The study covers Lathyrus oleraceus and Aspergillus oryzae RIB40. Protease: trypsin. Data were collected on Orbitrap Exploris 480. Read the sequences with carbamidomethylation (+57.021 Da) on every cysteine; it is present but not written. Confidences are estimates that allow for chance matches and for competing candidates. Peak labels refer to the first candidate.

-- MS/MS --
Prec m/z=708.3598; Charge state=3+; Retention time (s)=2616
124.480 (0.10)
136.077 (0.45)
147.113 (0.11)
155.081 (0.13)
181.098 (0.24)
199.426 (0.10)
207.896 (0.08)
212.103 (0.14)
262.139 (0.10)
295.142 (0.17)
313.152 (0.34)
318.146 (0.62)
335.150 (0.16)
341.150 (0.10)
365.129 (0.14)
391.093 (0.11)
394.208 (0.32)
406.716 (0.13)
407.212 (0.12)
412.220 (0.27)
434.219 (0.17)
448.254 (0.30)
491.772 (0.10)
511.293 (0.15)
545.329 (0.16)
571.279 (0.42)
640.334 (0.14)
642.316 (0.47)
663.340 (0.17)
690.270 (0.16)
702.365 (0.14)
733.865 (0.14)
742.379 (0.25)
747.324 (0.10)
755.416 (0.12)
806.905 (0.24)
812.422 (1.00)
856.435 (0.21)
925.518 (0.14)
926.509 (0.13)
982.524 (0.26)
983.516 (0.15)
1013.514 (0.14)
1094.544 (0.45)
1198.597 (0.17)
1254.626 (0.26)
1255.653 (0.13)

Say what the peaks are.
335.150 (y2), 434.219 (y3), 571.279 (y4), 642.316 (y5), 812.422 (y7), 406.716 (y7(2+)), 982.524 (y9), 491.772 (y9(2+)), 663.340 (y13(2+)), 742.379 (y15(2+)), 806.905 (y16(2+)), 856.435 (y17(2+)), 1013.514 (y21(2+)), 155.081 (b2), 212.103 (b3), 313.152 (b4), 412.220 (b5), 511.293 (b6), 640.334 (b7), 733.865 (y15-NH3(2+)), 295.142 (b4-H2O), 394.208 (b5-H2O), 702.365 (p-H2O(3+))

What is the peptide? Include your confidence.
PGGTVVEGTAGNTGIGLAHVCR
Estimated confidence: 0.99

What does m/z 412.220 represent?
mz=412.220; ion=b5; description=the first 5 residues (PGGTV), charge 1+

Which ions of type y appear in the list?
y2, y3, y4, y5, y7, y9, y13, y15, y16, y17 and y21.

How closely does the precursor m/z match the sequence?
The deviation from the calculated m/z of 708.3603 is -0.6 ppm.

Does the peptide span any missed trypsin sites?
None.